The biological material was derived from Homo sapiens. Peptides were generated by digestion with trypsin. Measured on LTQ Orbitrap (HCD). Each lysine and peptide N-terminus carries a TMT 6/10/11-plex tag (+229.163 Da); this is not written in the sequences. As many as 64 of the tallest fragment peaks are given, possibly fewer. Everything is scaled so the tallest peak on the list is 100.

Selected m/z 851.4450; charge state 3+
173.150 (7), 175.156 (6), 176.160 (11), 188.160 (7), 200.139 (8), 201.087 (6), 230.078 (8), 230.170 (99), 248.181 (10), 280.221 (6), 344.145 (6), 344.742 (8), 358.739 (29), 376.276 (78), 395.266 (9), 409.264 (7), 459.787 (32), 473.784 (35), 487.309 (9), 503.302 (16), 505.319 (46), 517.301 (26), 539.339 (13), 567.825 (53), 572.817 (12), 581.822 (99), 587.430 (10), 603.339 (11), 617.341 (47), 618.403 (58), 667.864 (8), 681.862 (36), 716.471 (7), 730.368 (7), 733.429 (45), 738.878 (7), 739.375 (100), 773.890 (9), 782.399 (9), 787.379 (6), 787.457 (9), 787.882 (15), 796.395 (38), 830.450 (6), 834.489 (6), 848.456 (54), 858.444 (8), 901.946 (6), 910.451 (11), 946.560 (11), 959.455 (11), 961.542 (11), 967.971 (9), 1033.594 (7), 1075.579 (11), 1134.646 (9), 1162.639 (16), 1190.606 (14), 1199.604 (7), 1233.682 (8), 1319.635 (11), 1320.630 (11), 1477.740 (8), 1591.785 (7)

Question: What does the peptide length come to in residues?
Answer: A total of 16 residues.

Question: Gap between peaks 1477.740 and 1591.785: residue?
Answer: A difference of 114.045 is observed; it matches asparagine (N), residue mass 114.043.

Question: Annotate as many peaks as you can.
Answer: 376.276 (y1), 505.319 (y2), 618.403 (y3), 733.429 (y4), 848.456 (y5), 961.542 (y6), 1075.579 (y7), 1190.606 (y8), 587.430 (b1), 716.471 (b2), 358.739 (b2++), 409.264 (b3++), 946.560 (b4), 473.784 (b4++), 1033.594 (b5), 517.301 (b5++), 1162.639 (b6), 581.822 (b6++), 1233.682 (b7), 617.341 (b7++), 681.862 (b8++), 1477.740 (b9), 739.375 (b9++), 1591.785 (b10), 796.395 (b10++), 910.451 (b12++), 967.971 (b13++), 487.309 (y2-H2O), 830.450 (y5-H2O), 572.817 (b6-H2O++), 730.368 (b9-H2O++), 787.882 (b10-NH3++), 901.946 (b12-NH3++), 959.455 (b13-NH3++), 1134.646 (a6), 201.087 (internal EA), 230.078 (internal DN), 344.145 (internal LDD), 230.170 (whole tag)

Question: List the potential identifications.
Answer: KETESEAEDNLDDLEK
Conf.: 99%

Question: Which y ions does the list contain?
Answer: y1, y2, y3, y4, y5, y6, y7 and y8.

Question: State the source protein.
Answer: Serine/arginine repetitive matrix protein 1 (SRRM1, Q8IYB3), residues 870 to 885.

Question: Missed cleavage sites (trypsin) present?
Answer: missed=1; after K1.

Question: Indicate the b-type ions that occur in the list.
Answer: b1, b2, b3, b4, b5, b6, b7, b8, b9, b10, b12 and b13.